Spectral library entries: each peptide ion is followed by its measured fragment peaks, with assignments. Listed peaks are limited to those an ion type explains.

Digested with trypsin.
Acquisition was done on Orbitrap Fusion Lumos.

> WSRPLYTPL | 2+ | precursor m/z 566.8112
136.076	7	Y immonium
211.144	12	y2-H2O
229.155	100	y2
330.204	6	y3
430.221	10	b3
640.362	7	b5
775.428	18	a6
803.420	24	b6
876.482	65	a7
886.462	34	b7-H2O
904.471	49	b7
Certainty: 98%

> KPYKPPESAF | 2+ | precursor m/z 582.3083
120.080	13	F immonium
136.076	5	Y immonium
166.086	17	y1
226.156	5	b2
237.123	5	y2
324.155	9	y3
371.206	6	b3-H2O
389.218	12	b3
411.188	5	internal PPES
482.226	6	internal PPESA
486.267	6	internal PYKP
517.312	5	b4
647.303	100	y6
775.398	15	y7
938.459	12	y8
980.512	8	b9-H2O
1035.512	60	y9
1163.609	38	precursor
Certainty: 99%

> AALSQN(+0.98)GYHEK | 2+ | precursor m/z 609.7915
115.086	11	a2
129.102	18	y1-H2O
143.081	19	b2
147.113	16	y1
201.123	9	internal LS
256.165	15	b3
258.144	13	y2-H2O
267.109	8	internal HE
276.156	11	y2
413.215	25	y3
473.181	8	internal N(+0.98)GYH
633.300	33	y5
730.309	9	y6-H2O
731.299	8	y6-NH3
748.326	88	y6
858.374	9	y7-H2O
859.357	63	y7-NH3
876.385	9	y7
945.405	9	y8-H2O
963.416	100	y8
1076.503	24	y9
Certainty: 99%

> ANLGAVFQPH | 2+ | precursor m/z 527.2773
110.071	6	H immonium
120.080	13	F immonium
169.061	14	b2-NH3
186.087	73	b2
200.140	8	internal NL-CO
228.135	11	internal NL
235.119	25	y2-H2O
242.150	6	internal LGA
253.130	100	y2
339.168	21	b4-NH3
363.181	6	y3-H2O
364.164	14	y3-NH3
375.205	7	internal VFQ
381.190	7	y3
627.330	16	y5
698.370	13	y6
755.388	39	y7
Certainty: 99%